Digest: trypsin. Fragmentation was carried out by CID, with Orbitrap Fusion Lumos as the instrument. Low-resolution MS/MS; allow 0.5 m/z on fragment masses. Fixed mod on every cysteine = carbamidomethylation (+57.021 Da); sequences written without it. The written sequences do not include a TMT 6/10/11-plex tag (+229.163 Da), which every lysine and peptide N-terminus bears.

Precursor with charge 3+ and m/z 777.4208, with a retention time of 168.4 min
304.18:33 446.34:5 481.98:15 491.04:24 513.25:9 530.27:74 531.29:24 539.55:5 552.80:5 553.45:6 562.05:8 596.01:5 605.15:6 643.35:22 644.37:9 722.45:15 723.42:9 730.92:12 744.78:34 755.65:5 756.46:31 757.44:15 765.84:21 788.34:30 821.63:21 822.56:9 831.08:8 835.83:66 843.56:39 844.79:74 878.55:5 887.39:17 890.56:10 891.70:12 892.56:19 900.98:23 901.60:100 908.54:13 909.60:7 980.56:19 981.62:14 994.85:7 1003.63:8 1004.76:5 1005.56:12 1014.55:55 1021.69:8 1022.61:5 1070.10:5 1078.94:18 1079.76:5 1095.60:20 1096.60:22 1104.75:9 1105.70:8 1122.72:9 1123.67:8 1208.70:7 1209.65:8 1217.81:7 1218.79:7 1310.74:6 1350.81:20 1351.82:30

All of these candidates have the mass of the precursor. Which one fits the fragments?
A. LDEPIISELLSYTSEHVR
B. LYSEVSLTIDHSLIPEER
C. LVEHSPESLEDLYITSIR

Answer: B

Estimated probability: 0.99
Fragment matches: 304.18 = y2, 491.04 = y8^2, 513.25 = y4-NH3, 530.27 = y4, 531.29 = y4 iso1, 539.55 = y9-H2O^2, 596.01 = y10-H2O^2, 605.15 = y10^2, 643.35 = y5, 644.37 = y5 iso1, 722.45 = b4, 723.42 = b4 iso1, 744.78 = b11^2, 755.65 = y13^2, 756.46 = y6, 757.44 = y6 iso1, 788.34 = b12^2, 821.63 = b5, 822.56 = b5 iso1, 843.56 = y7, 844.79 = b13^2, 890.56 = b6-H2O, 900.98 = b14^2, 908.54 = b6, 909.60 = b6 iso1, 980.56 = y8, 981.62 = y8 iso1, 1003.63 = b7-H2O, 1004.76 = b7-H2O iso1, 1021.69 = b7, 1022.61 = b7 iso1, 1078.94 = b17^2, 1095.60 = y9, 1104.75 = b8-H2O, 1105.70 = b8-H2O iso1, 1122.72 = b8, 1123.67 = b8 iso1, 1208.70 = y10, 1217.81 = b9-H2O, 1350.81 = b10